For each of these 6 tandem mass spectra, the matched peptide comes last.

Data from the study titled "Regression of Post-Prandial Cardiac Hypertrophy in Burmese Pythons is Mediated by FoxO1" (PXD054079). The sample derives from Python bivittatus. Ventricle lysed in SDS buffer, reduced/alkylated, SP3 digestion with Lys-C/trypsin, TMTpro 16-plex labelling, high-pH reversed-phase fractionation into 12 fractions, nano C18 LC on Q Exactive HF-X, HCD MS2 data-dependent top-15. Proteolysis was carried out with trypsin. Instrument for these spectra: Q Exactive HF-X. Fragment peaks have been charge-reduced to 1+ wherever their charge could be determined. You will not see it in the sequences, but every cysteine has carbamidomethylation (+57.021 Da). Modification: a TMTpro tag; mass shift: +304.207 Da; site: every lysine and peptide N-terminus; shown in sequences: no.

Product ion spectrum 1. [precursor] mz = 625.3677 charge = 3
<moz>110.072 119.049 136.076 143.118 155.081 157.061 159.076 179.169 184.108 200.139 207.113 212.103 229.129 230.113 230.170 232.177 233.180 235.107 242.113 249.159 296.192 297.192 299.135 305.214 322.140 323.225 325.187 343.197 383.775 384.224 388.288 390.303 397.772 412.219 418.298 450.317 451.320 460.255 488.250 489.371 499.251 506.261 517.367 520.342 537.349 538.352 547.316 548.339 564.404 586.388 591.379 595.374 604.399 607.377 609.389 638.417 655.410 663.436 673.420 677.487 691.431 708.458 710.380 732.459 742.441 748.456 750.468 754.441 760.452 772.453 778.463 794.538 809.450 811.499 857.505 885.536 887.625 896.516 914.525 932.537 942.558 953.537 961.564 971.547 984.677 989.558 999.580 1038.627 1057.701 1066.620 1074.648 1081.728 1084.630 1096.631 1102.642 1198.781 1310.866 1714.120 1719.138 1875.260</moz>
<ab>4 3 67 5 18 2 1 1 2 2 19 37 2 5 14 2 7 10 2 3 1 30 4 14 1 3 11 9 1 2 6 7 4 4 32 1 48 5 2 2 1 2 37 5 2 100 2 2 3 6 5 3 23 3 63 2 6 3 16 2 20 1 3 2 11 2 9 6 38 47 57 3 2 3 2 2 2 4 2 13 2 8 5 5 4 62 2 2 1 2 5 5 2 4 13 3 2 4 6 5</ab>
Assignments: 136.076 -> imm(Y), 155.081 -> PG internal, 159.076 -> AS internal, 207.113 -> YA-CO internal, 212.103 -> PGG internal, 235.107 -> YA internal, 242.113 -> SPG internal, 296.192 -> y3-H2O²⁺, 299.135 -> SPGG internal, 305.214 -> cleaved tag, 322.140 -> YAS internal, 325.187 -> PGGI internal, 390.303 -> a1, 418.298 -> b1, 451.320 -> y1, 488.250 -> PGGIY internal, 489.371 -> a2, 517.367 -> b2, 520.342 -> y2-H2O, 538.352 -> y2, 586.388 -> b3-H2O, 591.379 -> y3-H2O, 604.399 -> b3, 609.389 -> y3, 663.436 -> a4, 673.420 -> b4-H2O, 691.431 -> b4, 750.468 -> a5, 754.441 -> y4-H2O, 760.452 -> b5-H2O, 772.453 -> y4, 778.463 -> b5, 857.505 -> b6-H2O, 885.536 -> y5, 914.525 -> b7-H2O, 932.537 -> b7, 942.558 -> y6, 961.564 -> a8, 971.547 -> b8-H2O, 989.558 -> b8, 999.580 -> y7, 1074.648 -> a9, 1084.630 -> b9-H2O, 1096.631 -> y8, 1102.642 -> b9
Proposed sequence: LVSSSPGGIYASK
Reliability: 99%
Modified residues: only the fixed ones
Molecular formula: C72[13C]14H142N16[15N]4O25
Precursor mass error: +0.4 ppm
Species: Python bivittatus
Precursor neutral mass: 1873.081 Da

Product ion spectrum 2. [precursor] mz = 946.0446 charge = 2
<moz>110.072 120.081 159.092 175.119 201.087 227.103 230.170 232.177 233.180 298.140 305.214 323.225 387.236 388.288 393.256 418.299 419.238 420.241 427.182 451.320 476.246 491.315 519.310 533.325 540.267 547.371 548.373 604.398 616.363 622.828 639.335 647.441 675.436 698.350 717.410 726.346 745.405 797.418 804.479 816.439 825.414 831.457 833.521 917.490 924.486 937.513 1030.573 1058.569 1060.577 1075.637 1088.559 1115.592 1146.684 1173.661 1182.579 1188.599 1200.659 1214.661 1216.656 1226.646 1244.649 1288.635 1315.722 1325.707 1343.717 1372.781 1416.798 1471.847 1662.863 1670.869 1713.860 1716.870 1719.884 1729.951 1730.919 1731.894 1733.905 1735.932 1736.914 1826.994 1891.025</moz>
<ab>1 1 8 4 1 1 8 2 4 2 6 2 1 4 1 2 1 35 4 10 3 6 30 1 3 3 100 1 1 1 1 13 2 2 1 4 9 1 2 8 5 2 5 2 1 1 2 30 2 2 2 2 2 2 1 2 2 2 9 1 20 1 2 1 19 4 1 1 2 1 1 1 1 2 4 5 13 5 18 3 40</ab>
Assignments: 159.092 -> imm(W), 201.087 -> EA internal, 227.103 -> PE internal, 298.140 -> PEA internal, 305.214 -> cleaved tag, 420.241 -> b1, 427.182 -> PEAE internal, 451.320 -> y1, 491.315 -> a2, 519.310 -> b2, 540.267 -> PEAEL internal, 548.373 -> y2, 616.363 -> b3, 647.441 -> y3, 717.410 -> a4, 726.346 -> PEAELW internal, 745.405 -> b4, 816.439 -> b5, 833.521 -> y4, 1030.573 -> a7, 1058.569 -> b7, 1075.637 -> y6, 1146.684 -> y7, 1216.656 -> a8, 1226.646 -> b8-H2O, 1244.649 -> b8, 1315.722 -> a9, 1325.707 -> b9-H2O, 1343.717 -> b9, 1372.781 -> y9, 1471.847 -> y10
Proposed sequence: DVPEAELWVPK
Reliability: 99%
Modified residues: only the fixed ones
Molecular formula: C76[13C]14H141N15[15N]4O24
Precursor mass error: -0.1 ppm
Species: Python bivittatus
Precursor neutral mass: 1890.075 Da

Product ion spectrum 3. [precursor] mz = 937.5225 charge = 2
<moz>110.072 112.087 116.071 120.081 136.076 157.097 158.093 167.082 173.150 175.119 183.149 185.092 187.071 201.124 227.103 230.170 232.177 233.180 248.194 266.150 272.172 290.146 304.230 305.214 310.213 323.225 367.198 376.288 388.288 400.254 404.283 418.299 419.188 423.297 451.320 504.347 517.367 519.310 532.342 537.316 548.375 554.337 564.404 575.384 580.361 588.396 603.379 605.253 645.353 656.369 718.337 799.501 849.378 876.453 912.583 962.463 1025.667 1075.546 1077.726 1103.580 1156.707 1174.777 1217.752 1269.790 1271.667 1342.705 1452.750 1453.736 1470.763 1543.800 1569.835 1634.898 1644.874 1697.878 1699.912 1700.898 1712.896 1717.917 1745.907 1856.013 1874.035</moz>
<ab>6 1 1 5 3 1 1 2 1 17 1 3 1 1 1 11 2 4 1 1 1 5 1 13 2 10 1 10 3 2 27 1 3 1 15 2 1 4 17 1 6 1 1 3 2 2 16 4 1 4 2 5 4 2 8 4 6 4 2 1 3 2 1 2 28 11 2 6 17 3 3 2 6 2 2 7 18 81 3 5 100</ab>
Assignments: 112.087 -> imm(R-NH3), 158.093 -> y1-NH3, 175.119 -> y1, 290.146 -> y2, 305.214 -> cleaved tag, 310.213 -> PVL internal, 376.288 -> a1, 404.283 -> b1, 419.188 -> y3, 423.297 -> PVLL internal, 504.347 -> a2, 532.342 -> b2, 554.337 -> PVLLM internal, 575.384 -> a3, 603.379 -> b3, 605.253 -> y5, 718.337 -> y6, 799.501 -> b5, 849.378 -> y7, 912.583 -> b6, 962.463 -> y8, 1025.667 -> b7, 1075.546 -> y9, 1156.707 -> b8, 1269.790 -> b9, 1271.667 -> y11, 1342.705 -> y12, 1452.750 -> y13-H2O, 1453.736 -> y13-NH3, 1470.763 -> y13, 1699.912 -> b13, 1874.035 -> prec
Proposed sequence: VQAPVLLMIGEEDR
Reliability: 99%
Modified residues: only the fixed ones
Molecular formula: C76[13C]7H141N19[15N]2O25S
Precursor mass error: +0.0 ppm
Species: Python bivittatus
Precursor neutral mass: 1873.030 Da

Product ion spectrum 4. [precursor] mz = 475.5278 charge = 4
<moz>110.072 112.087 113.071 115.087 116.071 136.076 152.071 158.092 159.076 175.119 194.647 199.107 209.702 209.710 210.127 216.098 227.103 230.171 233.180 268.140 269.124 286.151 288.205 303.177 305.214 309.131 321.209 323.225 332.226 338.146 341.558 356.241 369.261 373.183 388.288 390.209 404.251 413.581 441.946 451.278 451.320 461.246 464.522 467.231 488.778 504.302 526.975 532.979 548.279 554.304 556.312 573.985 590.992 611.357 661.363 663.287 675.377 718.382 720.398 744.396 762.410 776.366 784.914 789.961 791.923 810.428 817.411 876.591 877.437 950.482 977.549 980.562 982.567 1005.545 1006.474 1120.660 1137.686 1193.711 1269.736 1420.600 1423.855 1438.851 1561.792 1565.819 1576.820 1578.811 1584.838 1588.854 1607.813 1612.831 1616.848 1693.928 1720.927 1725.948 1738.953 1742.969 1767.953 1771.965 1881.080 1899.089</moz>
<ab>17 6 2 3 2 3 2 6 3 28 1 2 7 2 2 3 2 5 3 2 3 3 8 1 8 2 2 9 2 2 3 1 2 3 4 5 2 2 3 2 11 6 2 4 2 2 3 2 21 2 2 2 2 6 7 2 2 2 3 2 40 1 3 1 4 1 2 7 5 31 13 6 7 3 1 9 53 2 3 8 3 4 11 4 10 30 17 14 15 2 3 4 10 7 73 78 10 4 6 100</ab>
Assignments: 112.087 -> imm(R-NH3), 158.092 -> y1-NH3, 175.119 -> y1, 286.151 -> y2-NH3, 303.177 -> y2, 305.214 -> cleaved tag, 341.558 -> b3³⁺, 373.183 -> y3-NH3, 390.209 -> y3, 413.581 -> b5³⁺, 451.278 -> b6³⁺, 461.246 -> y4, 532.979 -> b9³⁺, 548.279 -> y5, 611.357 -> b5-NH3²⁺, 661.363 -> y6, 744.396 -> y7-H2O, 762.410 -> y7, 789.961 -> b9-H2O²⁺, 876.591 -> b2-NH3, 877.437 -> y8, 1006.474 -> y9, 1120.660 -> b4-NH3, 1137.686 -> b4, 1438.851 -> b7, 1899.089 -> prec
Proposed sequence: RKEDTLSASQR
Reliability: 99%
Modified residues: only the fixed ones
Molecular formula: C67[13C]14H141N21[15N]4O26
Precursor mass error: -0.5 ppm
Species: Python bivittatus
Precursor neutral mass: 1898.082 Da

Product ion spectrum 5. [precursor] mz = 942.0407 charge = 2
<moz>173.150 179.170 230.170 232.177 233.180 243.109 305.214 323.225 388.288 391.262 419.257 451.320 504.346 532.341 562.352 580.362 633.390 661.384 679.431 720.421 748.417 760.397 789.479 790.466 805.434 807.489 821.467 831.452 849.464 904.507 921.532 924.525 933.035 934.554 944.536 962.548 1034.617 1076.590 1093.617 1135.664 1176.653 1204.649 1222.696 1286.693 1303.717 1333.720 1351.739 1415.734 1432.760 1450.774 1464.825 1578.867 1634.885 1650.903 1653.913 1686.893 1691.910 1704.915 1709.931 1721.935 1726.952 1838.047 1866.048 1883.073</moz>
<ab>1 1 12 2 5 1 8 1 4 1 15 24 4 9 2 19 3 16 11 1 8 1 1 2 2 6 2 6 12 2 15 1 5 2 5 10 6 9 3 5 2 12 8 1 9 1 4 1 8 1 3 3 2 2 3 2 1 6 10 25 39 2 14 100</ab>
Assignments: 243.109 -> NQ internal, 305.214 -> cleaved tag, 391.262 -> a1, 419.257 -> b1, 451.320 -> y1, 504.346 -> a2, 532.341 -> b2, 562.352 -> y2-H2O, 580.362 -> y2, 633.390 -> a3, 661.384 -> b3, 679.431 -> y3, 720.421 -> a4, 748.417 -> b4, 789.479 -> y4-H2O, 790.466 -> y4-NH3, 807.489 -> y4, 821.467 -> a5, 831.452 -> b5-H2O, 849.464 -> b5, 904.507 -> y5-NH3, 921.532 -> y5, 933.035 -> prec-H2O²⁺, 934.554 -> a6, 944.536 -> b6-H2O, 962.548 -> b6, 1034.617 -> y6, 1076.590 -> b7, 1135.664 -> y7, 1176.653 -> a8, 1204.649 -> b8, 1222.696 -> y8, 1286.693 -> b9-NH3, 1303.717 -> b9, 1333.720 -> y9-H2O, 1351.739 -> y9, 1415.734 -> b10-NH3, 1432.760 -> b10, 1464.825 -> y10, 1883.073 -> prec
Proposed sequence: NLESTINQVEK
Reliability: 99%
Modified residues: only the fixed ones
Molecular formula: C69[13C]14H141N17[15N]4O27
Precursor mass error: +0.6 ppm
Species: Python bivittatus
Precursor neutral mass: 1882.067 Da

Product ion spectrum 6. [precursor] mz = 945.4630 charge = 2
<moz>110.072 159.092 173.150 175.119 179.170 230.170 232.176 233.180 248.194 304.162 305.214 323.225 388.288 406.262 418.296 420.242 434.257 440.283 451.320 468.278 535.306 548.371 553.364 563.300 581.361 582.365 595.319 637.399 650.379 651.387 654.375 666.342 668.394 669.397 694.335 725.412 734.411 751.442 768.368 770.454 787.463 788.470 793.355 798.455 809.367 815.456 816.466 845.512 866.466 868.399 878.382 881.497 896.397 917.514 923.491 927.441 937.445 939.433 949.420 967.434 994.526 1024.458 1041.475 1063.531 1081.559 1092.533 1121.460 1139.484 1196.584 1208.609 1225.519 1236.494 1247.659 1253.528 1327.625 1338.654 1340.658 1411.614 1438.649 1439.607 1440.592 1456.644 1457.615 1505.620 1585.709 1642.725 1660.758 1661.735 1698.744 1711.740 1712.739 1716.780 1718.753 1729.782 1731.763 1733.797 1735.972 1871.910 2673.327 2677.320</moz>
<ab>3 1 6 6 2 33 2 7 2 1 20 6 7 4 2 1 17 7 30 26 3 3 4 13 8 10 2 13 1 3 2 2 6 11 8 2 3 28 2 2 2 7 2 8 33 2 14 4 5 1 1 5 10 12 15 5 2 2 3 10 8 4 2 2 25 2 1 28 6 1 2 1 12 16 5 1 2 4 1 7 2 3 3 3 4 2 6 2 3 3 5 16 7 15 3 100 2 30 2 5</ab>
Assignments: 159.092 -> imm(W), 305.214 -> cleaved tag, 406.262 -> a1, 434.257 -> b1, 451.320 -> y1, 535.306 -> a2, 563.300 -> b2, 637.399 -> y2, 666.342 -> a3, 694.335 -> b3, 734.411 -> y3-NH3, 751.442 -> y3, 809.367 -> b4, 866.466 -> y4, 868.399 -> a5, 878.382 -> b5-H2O, 896.397 -> b5, 923.491 -> y5, 949.420 -> b6-H2O, 967.434 -> b6, 994.526 -> y6, 1024.458 -> b7, 1081.559 -> y7, 1139.484 -> b8, 1196.584 -> y8, 1236.494 -> b9-NH3, 1253.528 -> b9, 1327.625 -> y9, 1411.614 -> a10, 1438.649 -> y10-H2O, 1439.607 -> b10
Proposed sequence: EEMDSAGDNWK
Reliability: 99%
Modified residues: only the fixed ones
Molecular formula: C68[13C]14H126N16[15N]4O28S
Precursor mass error: -0.4 ppm
Species: Python bivittatus
Precursor neutral mass: 1888.911 Da